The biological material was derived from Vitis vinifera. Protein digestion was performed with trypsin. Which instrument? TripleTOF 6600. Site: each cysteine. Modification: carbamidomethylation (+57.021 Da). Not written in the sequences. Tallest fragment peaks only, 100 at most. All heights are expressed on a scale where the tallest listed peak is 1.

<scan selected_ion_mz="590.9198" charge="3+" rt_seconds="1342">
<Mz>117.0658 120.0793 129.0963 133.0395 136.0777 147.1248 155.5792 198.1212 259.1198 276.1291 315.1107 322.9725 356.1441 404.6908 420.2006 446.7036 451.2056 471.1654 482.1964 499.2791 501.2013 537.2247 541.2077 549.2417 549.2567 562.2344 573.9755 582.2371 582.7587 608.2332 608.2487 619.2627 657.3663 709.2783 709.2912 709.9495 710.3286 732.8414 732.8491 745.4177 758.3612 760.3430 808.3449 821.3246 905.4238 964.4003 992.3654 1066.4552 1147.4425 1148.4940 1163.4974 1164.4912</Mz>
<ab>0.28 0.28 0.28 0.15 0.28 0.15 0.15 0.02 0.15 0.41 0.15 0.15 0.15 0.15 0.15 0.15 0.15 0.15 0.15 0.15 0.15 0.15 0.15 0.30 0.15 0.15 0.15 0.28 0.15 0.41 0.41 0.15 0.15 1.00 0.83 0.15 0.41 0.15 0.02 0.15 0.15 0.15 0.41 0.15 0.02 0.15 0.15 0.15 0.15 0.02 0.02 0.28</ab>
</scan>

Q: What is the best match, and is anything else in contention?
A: FQCTAPGSNVCEEGSK
Chance of being right: 0.99
Also possible: none in contention

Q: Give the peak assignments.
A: y6 = 709.2783; b2 = 276.1291; b5 = 608.2487; y7 = 808.3449; immonium F = 120.0793; y11++ = 582.2371; immonium C(cam) = 133.0395; y7++ = 404.6908; y4 = 420.2006; b4 = 537.2247; y5 = 549.2567; y9-NH3 = 992.3654; y10 = 1066.4552; y11 = 1163.4974

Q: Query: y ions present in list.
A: y4, y5, y6, y7, y10 and y11.

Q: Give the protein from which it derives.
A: GDSL esterase/lipase (VitviT2T_009661, A0ABY9C6B3), residues 315 to 330; the same sequence is also encoded elsewhere (other genes: 3).

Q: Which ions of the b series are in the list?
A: b2, b4 and b5.

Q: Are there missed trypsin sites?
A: It has none.